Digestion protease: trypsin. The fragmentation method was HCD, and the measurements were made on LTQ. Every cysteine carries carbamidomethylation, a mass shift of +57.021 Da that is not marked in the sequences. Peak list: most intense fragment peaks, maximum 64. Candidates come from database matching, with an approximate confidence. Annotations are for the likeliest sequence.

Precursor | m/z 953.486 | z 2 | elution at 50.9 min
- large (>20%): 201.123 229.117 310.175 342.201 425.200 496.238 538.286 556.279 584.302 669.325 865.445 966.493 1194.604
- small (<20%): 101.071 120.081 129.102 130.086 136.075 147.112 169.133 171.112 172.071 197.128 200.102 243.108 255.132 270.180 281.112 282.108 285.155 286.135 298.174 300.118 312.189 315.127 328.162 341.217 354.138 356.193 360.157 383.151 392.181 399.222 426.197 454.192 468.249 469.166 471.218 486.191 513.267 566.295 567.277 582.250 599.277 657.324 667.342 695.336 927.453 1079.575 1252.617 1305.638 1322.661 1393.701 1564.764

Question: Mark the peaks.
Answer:
ion	m/z
Q immonium	101.071
y_1-H2O	129.102
y_1-NH3	130.086
Y immonium	136.075
y_1	147.112
int. PV-CO	169.133
int. IG	171.112
int. GN	172.071
int. PV	197.128
int. AQ	200.102
a_2	201.123
b_2	229.117
int. GNA	243.108
int. IGN	285.155
int. TPV	298.174
y_2	310.175
int. ITP	312.189
int. AQD	315.127
b_3	342.201
int. IGNA	356.193
int. MLD	360.157
int. LDY	392.181
b_4	399.222
y_3	425.200
b_5-NH3	496.238
b_5	513.267
y_4	538.286
int. PVMLD	556.279
b_6-H2O	566.295
b_6-NH3	567.277
b_6	584.302
y_5	669.325
b_7-NH3	695.336
y_7	865.445
y_8	966.493
y_9	1079.575
y_10	1194.604
y_11-NH3	1305.638
y_11	1322.661
y_12	1393.701
y_14	1564.764

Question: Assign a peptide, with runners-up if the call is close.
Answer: DLIGNAQDITPVMLDYK (prob. 0.99)

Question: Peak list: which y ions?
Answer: y1, y2, y3, y4, y5, y7, y8, y9, y10, y11, y12 and y14.

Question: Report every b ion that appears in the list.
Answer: b2, b3, b4, b5 and b6.

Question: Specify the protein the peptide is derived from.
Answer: Phosphoserine aminotransferase 1, chloroplastic (PSAT1, Q96255), residues 280 to 296; it is shared, with other genes numbering 2.